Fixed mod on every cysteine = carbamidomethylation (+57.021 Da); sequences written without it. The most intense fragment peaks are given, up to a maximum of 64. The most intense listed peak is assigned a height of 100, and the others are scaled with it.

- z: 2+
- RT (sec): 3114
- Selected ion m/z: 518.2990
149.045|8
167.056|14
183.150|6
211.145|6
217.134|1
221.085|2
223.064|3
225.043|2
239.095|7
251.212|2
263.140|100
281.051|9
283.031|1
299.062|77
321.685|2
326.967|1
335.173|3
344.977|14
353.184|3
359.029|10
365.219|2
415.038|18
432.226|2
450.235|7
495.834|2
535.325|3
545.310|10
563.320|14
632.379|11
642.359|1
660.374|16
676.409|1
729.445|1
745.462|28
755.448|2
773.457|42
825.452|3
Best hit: DFLPLFKR
Probability: 0.60
Next best: something else (0.40)
Ions assigned: no ion series assigned

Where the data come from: Material from Homo sapiens was analysed. For these spectra the fragmentation method was HCD.